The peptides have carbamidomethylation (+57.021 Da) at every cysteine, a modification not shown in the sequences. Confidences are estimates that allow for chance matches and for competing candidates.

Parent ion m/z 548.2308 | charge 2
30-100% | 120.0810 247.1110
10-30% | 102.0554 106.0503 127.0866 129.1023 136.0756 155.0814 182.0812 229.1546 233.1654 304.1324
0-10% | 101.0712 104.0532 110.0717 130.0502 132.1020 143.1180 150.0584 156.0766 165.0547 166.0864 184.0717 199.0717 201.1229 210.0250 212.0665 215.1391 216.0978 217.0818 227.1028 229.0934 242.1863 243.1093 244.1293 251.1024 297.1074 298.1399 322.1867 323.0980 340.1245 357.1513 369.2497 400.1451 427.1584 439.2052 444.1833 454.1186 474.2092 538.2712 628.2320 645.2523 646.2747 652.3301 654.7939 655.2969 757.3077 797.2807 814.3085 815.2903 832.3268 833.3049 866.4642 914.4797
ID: NNQSSNFGPM
Estimated confidence: 99%
Mods: none
Chemical formula: C44H66N14O17S
Theoretical neutral mass: 1094.4451 Da
Matched intensity: 49%
Bond coverage: 7 of 9
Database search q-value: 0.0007
Specificity: one end was not made by the enzyme
Order taken from the database: S5-N6
Marked peaks: {"y2": 247.1110, "F immonium": 120.0810, "y3": 304.1324, "int(GP)": 155.0814, "int(GP-CO)": 127.0866, "b3": 357.1513, "b3-NH3": 340.1245, "b2": 229.0934, "Q immonium": 101.0712, "b8-NH3": 832.3268, "b6": 645.2523, "b2-NH3": 212.0665, "y1": 150.0584, "M immonium": 104.0532, "b6-NH3": 628.2320, "b4": 444.1833, "b4-NH3": 427.1584, "int(QS)": 216.0978, "int(NQ)": 243.1093}

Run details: The sample is from Homo sapiens. Sample details: material: prefrontal cortex, sarkosyl-insoluble filament extract; clinical group: FTLD-TDP type C; extract: sarkosyl-insoluble, chymotrypsin digest; fraction: 1. The peptides result from digestion with chymotrypsin. The instrument in this experiment was Q Exactive Plus; ions were fragmented by HCD.